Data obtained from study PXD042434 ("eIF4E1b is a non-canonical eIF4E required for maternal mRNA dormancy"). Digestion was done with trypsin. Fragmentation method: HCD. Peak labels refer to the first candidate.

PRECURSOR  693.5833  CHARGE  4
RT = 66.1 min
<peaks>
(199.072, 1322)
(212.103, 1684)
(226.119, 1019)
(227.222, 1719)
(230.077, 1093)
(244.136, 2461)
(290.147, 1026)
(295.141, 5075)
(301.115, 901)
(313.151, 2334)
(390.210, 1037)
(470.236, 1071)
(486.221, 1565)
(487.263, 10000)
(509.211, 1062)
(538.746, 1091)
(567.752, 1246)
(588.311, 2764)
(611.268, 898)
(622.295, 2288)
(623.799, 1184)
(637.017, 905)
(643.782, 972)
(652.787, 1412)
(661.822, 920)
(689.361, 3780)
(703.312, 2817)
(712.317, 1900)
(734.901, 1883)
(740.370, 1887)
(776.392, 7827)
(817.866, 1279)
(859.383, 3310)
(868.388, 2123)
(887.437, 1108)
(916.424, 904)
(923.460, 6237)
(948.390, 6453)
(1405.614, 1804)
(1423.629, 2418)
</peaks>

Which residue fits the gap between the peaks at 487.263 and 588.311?
The residue mass of threonine (T) is 101.048, which matches the gap of 101.048.

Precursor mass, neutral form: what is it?
Take the m/z, subtract 1.00728, multiply what remains by 4, and you get 2770.304 Da.

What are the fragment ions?
y4	390.210
y5	487.263
y5(2+)	244.136
y6	588.311
y7	689.361
y8	776.392
y9	923.460
b2	230.077
b3	301.115
b5	509.211
b6	622.295
b9(2+)	486.221
b10(2+)	567.752
b11(2+)	611.268
b13	1423.629
b13(2+)	712.317
b16(2+)	817.866
b17(2+)	868.388
y5-NH3	470.236
b12-H2O(2+)	652.787
b13-H2O	1405.614
b13-H2O(2+)	703.312
b17-H2O(2+)	859.383
b18-NH3(2+)	916.424
int. PGG	212.103
int. TPGG	313.151

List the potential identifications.
NDAAHLPHDYSTTPGGTLFSTTPGGTR
Probability correct: 0.99